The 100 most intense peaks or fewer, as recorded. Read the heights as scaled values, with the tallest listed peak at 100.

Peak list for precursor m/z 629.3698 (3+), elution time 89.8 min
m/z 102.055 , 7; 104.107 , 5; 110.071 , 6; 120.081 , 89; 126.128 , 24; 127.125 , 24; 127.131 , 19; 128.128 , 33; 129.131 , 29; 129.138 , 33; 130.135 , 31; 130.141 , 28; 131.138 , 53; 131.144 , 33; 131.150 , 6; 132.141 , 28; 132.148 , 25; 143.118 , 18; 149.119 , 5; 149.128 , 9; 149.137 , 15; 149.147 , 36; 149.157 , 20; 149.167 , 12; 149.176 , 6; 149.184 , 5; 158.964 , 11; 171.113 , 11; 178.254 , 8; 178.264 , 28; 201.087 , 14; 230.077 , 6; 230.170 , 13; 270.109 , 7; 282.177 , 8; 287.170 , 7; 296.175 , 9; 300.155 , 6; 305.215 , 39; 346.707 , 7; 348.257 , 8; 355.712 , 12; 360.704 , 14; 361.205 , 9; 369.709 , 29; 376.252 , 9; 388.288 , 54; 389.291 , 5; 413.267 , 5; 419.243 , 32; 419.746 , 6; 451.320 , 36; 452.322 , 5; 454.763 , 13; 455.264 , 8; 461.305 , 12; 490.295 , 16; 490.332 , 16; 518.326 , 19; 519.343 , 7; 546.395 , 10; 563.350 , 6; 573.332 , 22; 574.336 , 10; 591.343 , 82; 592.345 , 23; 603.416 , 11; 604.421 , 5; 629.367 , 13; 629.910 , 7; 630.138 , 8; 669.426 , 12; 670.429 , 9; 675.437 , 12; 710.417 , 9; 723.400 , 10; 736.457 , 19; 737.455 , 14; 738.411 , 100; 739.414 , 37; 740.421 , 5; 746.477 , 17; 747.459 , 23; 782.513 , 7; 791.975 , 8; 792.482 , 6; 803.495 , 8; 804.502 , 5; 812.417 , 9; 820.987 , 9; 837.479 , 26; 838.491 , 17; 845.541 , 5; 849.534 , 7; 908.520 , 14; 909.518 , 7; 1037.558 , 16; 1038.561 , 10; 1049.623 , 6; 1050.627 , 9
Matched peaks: {"736.457": "y4", "849.534": "y5", "1049.623": "y7", "376.252": "b1", "490.295": "b2", "591.343": "b3", "738.411": "b4", "837.479": "b5", "908.520": "b6", "1037.558": "b7", "791.975": "b9++", "573.332": "b3-H2O", "348.257": "a1", "563.350": "a3", "710.417": "a4", "629.367": "p+++", "300.155": "internal VAE", "603.416": "internal LK[+304.2071]G", "675.437": "internal ELK[+304.2071]", "746.477": "internal AELK[+304.2071]", "102.055": "E immonium", "120.081": "F immonium", "305.215": "tag ion", "126.128": "reporter", "127.125": "reporter", "127.131": "reporter", "128.128": "reporter", "129.131": "reporter", "129.138": "reporter", "130.135": "reporter", "130.141": "reporter", "131.138": "reporter", "131.144": "reporter", "131.150": "reporter", "132.141": "reporter", "132.148": "reporter", "574.336": "b3-H2O 13C", "592.345": "b3 13C", "604.421": "internal LK[+304.2071]G 13C", "737.455": "y4 13C", "739.414": "b4 13C", "740.421": "b4 13C2", "792.482": "b9++ 13C", "909.518": "b6 13C", "1038.561": "b7 13C"}
Suggested sequence: [+304.2071]-ANTFVAELK[+304.2071]GLD (99%)
Modifications: a TMTpro tag on the N-terminus and a TMTpro tag on K9 | Chemical formula: C73[13C]14H142N16[15N]4O25 | Calculated mass: 1885.0806 Da | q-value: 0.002 | Source protein: Malate dehydrogenase, mitochondrial (Mdh2, P08249) | Protein positions: 177-188 | Organism: Mus musculus | Observed mass: 1885.088 Da | Specificity: one end was not made by the enzyme | Residues the ladder does not order: G10-D12

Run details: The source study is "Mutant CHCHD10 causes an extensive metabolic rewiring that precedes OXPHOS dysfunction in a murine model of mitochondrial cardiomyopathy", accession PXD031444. This one is from Mus musculus. The sample: material: heart. Proteolysis: trypsin. These are HCD spectra acquired on Orbitrap Fusion Lumos.